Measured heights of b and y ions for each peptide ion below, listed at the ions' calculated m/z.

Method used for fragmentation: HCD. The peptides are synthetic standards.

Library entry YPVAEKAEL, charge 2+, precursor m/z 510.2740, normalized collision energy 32
132.102 108 y1
261.123 246 b2
332.182 8 y3
360.192 58 b3
380.216 13 y7²⁺
428.742 999 y8²⁺
431.229 34 b4
444.727 21 b8²⁺
460.277 163 y4
560.271 47 b5
589.319 142 y5
660.356 649 y6
688.366 20 b6
759.425 423 y7
856.477 154 y8
888.446 24 b8

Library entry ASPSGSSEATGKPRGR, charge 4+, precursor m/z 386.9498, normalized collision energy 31
159.076 219 b2
175.119 109 y1
232.140 45 y2
243.151 44 y4²⁺
257.824 84 y7³⁺
281.503 39 y8³⁺
307.198 61 y5²⁺
335.709 409 y6²⁺
386.233 813 y7²⁺
421.751 809 y8²⁺
430.557 32 y13³⁺
462.908 118 y14³⁺
485.294 102 y4
486.273 223 y9²⁺
529.789 217 y10²⁺
573.305 149 y11²⁺
601.815 398 y12²⁺
645.331 999 y13²⁺

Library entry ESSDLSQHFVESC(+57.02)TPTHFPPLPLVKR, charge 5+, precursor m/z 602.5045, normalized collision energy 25
175.119 78 y1
217.082 105 b2
303.214 42 y2
306.713 999 y5²⁺
402.282 109 y3
460.308 210 y8²⁺
467.950 97 y12³⁺
501.633 37 y13³⁺
515.366 114 y4
583.987 105 y15³⁺
612.419 948 y5
627.001 184 y16³⁺
660.024 105 y17³⁺
697.302 95 b18³⁺
701.422 182 y12²⁺
709.047 55 y18³⁺
751.946 62 y13²⁺
754.733 94 y19³⁺
826.430 109 y21³⁺
831.961 91 y14²⁺
875.477 103 y15²⁺
919.609 95 y8
939.998 96 y16²⁺

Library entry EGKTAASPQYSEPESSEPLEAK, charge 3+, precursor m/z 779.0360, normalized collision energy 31
147.113 89 y1
218.150 164 y2
347.193 90 y3
487.251 75 b5
543.769 598 y10²⁺
557.329 552 y5
645.320 281 b7
773.404 134 y7
860.436 386 y8
870.432 339 b9
989.479 105 y9
1086.531 999 y10
1103.529 67 y21²⁺
1215.574 113 y11
1249.570 149 b12
1302.606 119 y12

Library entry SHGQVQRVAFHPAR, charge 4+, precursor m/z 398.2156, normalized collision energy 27
172.108 389 y3²⁺
175.119 142 y1
225.098 394 b2
240.638 61 y4²⁺
246.156 140 y2
282.120 23 b3
314.172 9 y5²⁺
343.209 999 y3
349.690 19 y6²⁺
397.207 56 b7²⁺
399.224 19 y7²⁺
410.178 30 b4
416.551 32 b11³⁺
436.914 21 y11³⁺
446.741 85 b8²⁺
455.921 510 y12³⁺
477.275 9 y8²⁺
480.268 69 y4
482.260 414 b9²⁺
501.608 59 y13³⁺
509.247 17 b5
541.304 90 y9²⁺
555.794 259 b10²⁺
590.839 189 y10²⁺
624.323 18 b11²⁺
627.336 40 y5
683.379 10 y12²⁺
698.373 19 y6
797.442 7 y7
963.512 29 b9
1110.580 38 b10

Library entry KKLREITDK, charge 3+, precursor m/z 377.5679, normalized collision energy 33
129.102 999 b2²⁺
147.113 522 y1
262.140 250 y2
437.753 368 y7²⁺
492.795 203 b8²⁺
501.801 530 y8²⁺
874.499 244 y7

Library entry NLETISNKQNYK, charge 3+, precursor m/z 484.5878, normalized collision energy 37
147.113 508 y1
228.134 235 b2
310.176 378 y2
340.690 62 y5²⁺
357.177 75 b3
397.711 163 y6²⁺
424.219 462 y3
441.227 699 y7²⁺
497.769 272 y8²⁺
548.293 275 y9²⁺
552.278 449 y4
612.815 105 y10²⁺
669.357 20 y11²⁺
680.373 329 y5
794.416 230 y6
881.448 999 y7
994.532 146 y8
1095.579 44 y9